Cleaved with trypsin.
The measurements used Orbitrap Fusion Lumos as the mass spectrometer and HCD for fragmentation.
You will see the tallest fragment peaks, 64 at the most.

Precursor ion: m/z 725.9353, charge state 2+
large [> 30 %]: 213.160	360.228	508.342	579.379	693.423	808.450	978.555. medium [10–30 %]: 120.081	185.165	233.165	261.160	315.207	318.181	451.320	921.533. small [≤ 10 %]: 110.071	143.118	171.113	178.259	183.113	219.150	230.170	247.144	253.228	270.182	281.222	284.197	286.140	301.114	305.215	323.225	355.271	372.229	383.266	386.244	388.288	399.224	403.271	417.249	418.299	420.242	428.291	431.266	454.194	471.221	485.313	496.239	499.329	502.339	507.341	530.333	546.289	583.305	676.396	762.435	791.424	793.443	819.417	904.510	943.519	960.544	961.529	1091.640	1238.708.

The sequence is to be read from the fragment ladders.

The precursor's neutral mass is 1449.856 Da, given m/z 725.9353 and charge 2+.

y series, C-terminal residue first, counted from water plus a proton (19.018):
y1 451.320: +432.302 = K(+304.21)
y2 508.342: +57.022 = G
y3 579.379: +71.037 = A
y4 693.423: +114.044 = N
y5 808.450: +115.027 = D
y6 921.533: +113.083 = L/I
y7 978.555: +57.022 = G
y8 1091.640: +113.085 = L/I
y9 1238.708: +147.068 = F
Going from the last y ion to the whole peptide (MH+): 212.16 = a mass that would fit L/I + V

b ions, from the N-terminus, starting at a proton (1.007):
b2 213.160: +212.153 = a mass that would fit L/I + V
b3 360.228: +147.068 = F
b5 530.333: +170.105 = a mass that would fit A + V, or G + L/I
b? 943.519: +413.186 = residues left unassigned
From the final b ion to the whole peptide (MH+ minus water): 489.33 = a mass that would fit G + K(+304.21)

So far the sequence reads <gap 212.153>FLGLDNAGK(tmtpro), with masses in place of the unread parts. Mass does not tell L from I, so L stands for either.

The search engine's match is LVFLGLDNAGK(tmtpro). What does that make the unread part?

212.153 = LV (calculated 212.152)
Total: 1449.852 Da calculated, 1449.856 Da from the precursor.

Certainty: 99%
Peak labels: y1 at 451.320, y2 at 508.342, y3 at 579.379, y4 at 693.423, y5 at 808.450, y6 at 921.533, y7 at 978.555, y8 at 1091.640, y9 at 1238.708, b2 at 213.160, b3 at 360.228, b5 at 530.333, b9 at 943.519, y4-NH3 at 676.396, y5-NH3 at 791.424, y6-NH3 at 904.510, y7-H2O at 960.544, y7-NH3 at 961.529, a2 at 185.165, a5 at 502.339, LG-CO internal at 143.118, LG internal at 171.113, VF-CO internal at 219.150, FL-CO internal at 233.165, VF internal at 247.144, FL internal at 261.160, LGL internal at 284.197, GLD internal at 286.140, DNA internal at 301.114, FLG internal at 318.181, LGLD internal at 399.224, VFLG internal at 417.249, FLGL internal at 431.266, imm. F at 120.081, tag ion at 305.215